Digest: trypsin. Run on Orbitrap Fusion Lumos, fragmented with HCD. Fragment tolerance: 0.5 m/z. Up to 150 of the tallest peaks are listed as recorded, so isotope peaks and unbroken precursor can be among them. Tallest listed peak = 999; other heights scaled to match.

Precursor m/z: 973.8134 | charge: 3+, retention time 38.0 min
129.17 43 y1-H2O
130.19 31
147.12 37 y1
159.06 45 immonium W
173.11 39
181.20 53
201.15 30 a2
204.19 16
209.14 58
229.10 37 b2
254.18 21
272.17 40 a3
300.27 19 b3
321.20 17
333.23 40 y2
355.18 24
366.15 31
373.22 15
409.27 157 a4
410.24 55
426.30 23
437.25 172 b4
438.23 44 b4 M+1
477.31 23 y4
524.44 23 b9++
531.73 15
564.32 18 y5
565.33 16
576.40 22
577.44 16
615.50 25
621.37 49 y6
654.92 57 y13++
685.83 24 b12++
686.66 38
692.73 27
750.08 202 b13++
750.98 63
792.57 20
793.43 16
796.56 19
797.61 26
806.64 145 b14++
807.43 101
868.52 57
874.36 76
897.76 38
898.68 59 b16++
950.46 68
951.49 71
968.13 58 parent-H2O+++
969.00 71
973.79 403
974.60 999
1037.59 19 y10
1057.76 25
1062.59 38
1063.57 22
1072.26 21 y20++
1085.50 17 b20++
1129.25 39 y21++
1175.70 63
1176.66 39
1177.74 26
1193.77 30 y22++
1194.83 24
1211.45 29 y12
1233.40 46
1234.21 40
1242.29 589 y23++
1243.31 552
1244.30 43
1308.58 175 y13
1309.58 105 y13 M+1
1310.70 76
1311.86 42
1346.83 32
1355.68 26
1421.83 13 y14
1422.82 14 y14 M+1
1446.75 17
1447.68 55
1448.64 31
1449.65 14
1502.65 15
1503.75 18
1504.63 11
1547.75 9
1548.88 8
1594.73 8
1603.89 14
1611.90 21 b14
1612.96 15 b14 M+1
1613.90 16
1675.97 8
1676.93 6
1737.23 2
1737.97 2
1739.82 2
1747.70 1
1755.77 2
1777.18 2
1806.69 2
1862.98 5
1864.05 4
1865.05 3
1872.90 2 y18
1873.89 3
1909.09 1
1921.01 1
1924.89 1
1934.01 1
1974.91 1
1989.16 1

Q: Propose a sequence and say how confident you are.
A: VEAHPENNRPIIQIPSSTEGEGSGSWK (prob. 99%)

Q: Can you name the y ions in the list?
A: y1, y2, y4, y5, y6, y10, y12, y13, y14, y18, y20, y21, y22 and y23.

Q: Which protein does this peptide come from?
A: Phospholipid phosphatase-related protein type 4 (Plppr4, Q7TME0), residues 625 to 651.